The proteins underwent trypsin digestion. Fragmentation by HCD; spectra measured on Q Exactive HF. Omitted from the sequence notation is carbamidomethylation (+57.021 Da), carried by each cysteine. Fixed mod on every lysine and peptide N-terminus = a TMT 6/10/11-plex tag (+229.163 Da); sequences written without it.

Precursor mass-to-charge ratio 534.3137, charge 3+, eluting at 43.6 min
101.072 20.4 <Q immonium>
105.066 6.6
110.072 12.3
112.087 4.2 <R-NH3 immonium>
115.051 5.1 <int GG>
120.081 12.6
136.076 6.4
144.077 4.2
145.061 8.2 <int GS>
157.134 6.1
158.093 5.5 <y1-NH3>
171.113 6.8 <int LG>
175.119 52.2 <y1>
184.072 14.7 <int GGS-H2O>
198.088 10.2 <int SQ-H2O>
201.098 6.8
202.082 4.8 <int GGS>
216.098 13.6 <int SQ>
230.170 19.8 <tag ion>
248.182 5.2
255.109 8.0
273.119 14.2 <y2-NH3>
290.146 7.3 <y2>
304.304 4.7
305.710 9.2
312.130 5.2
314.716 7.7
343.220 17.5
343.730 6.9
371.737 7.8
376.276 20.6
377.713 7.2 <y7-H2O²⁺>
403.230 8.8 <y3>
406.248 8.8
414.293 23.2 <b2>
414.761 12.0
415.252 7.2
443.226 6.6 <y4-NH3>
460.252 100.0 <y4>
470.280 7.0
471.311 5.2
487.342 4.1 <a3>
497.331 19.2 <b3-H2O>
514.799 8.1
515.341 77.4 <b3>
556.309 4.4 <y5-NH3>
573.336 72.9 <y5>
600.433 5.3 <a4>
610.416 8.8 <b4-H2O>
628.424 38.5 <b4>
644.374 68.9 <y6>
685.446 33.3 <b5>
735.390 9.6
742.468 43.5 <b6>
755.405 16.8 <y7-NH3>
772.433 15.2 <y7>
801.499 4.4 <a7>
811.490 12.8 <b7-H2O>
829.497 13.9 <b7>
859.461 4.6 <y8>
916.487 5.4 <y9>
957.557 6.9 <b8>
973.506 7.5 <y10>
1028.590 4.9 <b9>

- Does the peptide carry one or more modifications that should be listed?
  Nope.

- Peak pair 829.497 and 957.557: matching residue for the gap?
  The spacing comes out at 128.060. That corresponds to glutamine (Q), residue mass 128.059.

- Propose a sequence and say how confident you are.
  LATLGGSQALGLDR
Probability correct: 99%

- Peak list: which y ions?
  y1, y2, y3, y4, y5, y6, y7, y8, y9 and y10.

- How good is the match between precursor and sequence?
  The expected m/z is 534.3122, making the error +2.8 ppm.

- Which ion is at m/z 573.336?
  The m/z 573.336 peak is y5, meaning the last 5 residues (LGLDR), charge 1+.

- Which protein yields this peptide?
  Guanine deaminase (Gda, Q9WTT6), residues 371 to 384.